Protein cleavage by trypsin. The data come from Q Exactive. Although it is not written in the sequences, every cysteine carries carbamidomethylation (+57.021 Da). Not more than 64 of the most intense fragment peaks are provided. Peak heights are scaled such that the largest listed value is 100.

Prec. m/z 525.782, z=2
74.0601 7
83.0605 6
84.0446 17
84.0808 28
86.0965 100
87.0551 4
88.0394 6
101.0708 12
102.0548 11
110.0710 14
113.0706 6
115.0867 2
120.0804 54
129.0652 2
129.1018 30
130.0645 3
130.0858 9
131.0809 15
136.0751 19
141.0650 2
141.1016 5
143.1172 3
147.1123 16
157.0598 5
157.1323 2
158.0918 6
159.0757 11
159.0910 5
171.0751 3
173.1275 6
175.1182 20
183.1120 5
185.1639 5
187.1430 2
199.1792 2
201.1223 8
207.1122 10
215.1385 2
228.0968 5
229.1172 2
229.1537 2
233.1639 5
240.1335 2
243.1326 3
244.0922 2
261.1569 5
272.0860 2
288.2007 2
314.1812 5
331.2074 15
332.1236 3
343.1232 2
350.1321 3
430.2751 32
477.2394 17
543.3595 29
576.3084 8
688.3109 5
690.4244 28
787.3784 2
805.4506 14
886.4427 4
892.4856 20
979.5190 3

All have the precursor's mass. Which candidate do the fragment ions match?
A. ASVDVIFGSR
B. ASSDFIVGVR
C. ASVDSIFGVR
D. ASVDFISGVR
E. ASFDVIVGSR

ASSDFIVGVR, labeled B. Matching the b and y ions to the spectrum gives 4 for A, 9 for B, 5 for C, 5 for D and 4 for E.

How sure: 0.99
Fragment annotation: 86.10: Imm-L/I, 120.08: Imm-F, 430.28: y4, 543.36: y5, 690.42: y6, 175.12: y1, 892.49: y8, 131.08: a2, 331.21: y3, 805.45: y7, 159.08: b2, 158.09: y1-NH3, 88.04: Imm-D, 228.10: b3-H2O, 233.16: internal FI-CO, 314.18: y3-NH3, 261.16: internal FI, 332.12: internal SDF-H2O, 350.13: internal SDF, 979.52: y9, 141.07: b2-H2O, 343.12: b4-H2O